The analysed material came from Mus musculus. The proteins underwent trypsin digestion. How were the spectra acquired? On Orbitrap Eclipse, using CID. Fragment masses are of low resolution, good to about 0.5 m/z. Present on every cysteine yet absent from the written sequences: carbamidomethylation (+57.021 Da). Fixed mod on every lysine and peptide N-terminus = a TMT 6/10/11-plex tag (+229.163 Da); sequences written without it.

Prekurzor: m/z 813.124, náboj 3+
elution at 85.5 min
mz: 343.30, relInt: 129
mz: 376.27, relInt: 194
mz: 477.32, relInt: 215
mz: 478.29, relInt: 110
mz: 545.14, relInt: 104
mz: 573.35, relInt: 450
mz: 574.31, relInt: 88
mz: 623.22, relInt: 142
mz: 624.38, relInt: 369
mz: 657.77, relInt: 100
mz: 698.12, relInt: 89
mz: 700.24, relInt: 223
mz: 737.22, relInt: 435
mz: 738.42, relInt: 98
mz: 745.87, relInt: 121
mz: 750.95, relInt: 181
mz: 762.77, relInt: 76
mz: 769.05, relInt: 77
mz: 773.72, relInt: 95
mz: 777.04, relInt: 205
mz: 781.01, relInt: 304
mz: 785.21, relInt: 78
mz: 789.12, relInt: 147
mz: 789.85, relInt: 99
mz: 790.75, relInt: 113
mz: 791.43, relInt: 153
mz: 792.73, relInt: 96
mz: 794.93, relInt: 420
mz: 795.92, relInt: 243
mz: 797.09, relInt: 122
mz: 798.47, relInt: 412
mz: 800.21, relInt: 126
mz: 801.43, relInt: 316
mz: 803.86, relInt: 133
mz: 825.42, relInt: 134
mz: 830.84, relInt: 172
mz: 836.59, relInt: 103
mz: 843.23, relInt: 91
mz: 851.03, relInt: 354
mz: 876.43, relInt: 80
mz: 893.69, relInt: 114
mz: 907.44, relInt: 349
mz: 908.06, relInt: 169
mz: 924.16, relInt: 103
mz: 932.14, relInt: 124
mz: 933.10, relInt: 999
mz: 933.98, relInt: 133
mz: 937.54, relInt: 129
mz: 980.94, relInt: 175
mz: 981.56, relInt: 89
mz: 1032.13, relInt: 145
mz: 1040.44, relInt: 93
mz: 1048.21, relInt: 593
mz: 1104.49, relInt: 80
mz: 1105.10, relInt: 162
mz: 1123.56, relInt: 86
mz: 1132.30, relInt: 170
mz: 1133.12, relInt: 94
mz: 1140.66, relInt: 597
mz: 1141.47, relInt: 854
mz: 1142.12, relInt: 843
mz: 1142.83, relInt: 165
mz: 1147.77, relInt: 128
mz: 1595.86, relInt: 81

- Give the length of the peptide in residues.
  Residues: 16.

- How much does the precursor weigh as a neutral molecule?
  2436.350 Da = 3 × (m/z − 1.00728).

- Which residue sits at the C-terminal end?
  The residue is lysine (K).

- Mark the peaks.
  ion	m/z
y1 +K	376.27
y2 +T	477.32
y3 +F	624.38
y6 +EAL	937.54
y7 +W	1123.56
y11	1595.86
y11(2+)	798.47
y12(2+) +R	876.43
y13(2+) +L	933.10
y15(2+) +TE	1048.21
b1 +I	343.30
b3 +TE	573.35
b9(2+)	657.77
b10(2+) +W	750.95
b12(2+) +EA	851.03
b13(2+) +L	907.44
b14(2+) +F	980.94
y5-NH3	791.43
y13-H2O(2+)	924.16
b5-NH3	825.42
b3 isotope	574.31

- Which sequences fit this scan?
  ITELRPFNNWEALFTK
Chance of being right: 0.99

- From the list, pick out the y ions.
  y1, y2, y3, y6, y7, y11, y12, y13 and y15.